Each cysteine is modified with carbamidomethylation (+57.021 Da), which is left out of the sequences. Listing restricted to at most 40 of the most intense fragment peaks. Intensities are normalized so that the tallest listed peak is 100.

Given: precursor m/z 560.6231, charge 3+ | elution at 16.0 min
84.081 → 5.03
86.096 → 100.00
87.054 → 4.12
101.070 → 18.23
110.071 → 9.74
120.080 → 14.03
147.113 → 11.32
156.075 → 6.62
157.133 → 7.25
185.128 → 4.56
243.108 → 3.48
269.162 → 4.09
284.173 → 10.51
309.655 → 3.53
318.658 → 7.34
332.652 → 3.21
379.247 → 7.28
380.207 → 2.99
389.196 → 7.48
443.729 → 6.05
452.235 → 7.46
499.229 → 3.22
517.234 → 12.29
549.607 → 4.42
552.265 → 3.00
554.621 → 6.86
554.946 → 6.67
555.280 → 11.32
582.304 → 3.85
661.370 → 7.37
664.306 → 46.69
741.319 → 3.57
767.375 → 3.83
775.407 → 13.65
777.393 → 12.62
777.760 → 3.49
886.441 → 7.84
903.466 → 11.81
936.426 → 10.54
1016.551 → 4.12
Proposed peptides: {"SRDASFIQNTYLHK": "99%"}
Elemental formula: C74H114N22O23; Theoretical neutral mass: 1678.8427 Da; Error: +2.8 ppm; Matched intensity: 86%; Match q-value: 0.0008; Observed mass: 1678.847 Da; Stretches of unproven order: S1-S5, T10-L12
Fragment assignments:
| m/z | ion |
|---|---|
| 84.08 | imm(K-NH3) |
| 86.10 | imm(L/I) |
| 87.05 | imm(N) |
| 101.07 | imm(Q) |
| 110.07 | imm(H) |
| 120.08 | imm(F) |
| 147.11 | y1 |
| 243.11 | int. QN |
| 284.17 | y2 |
| 332.65 | b6²⁺ |
| 379.25 | y3-H2O |
| 389.20 | b7²⁺ |
| 443.73 | y7-NH3²⁺ |
| 452.24 | y7²⁺ |
| 499.23 | b5-H2O |
| 517.23 | b5 |
| 552.27 | b10-NH3²⁺ |
| 554.62 | p-H2O³⁺ |
| 554.95 | p-NH3³⁺ |
| 555.28 | p-NH3³⁺ isotope |
| 582.30 | y9²⁺ |
| 661.37 | y5 |
| 664.31 | b6 |
| 767.38 | b13²⁺ |
| 775.41 | y6 |
| 777.39 | b7 |
| 886.44 | y7-NH3 |
| 903.47 | y7 |
| 1016.55 | y8 |

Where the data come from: Protease for the digest: trypsin. Method used for fragmentation: CID.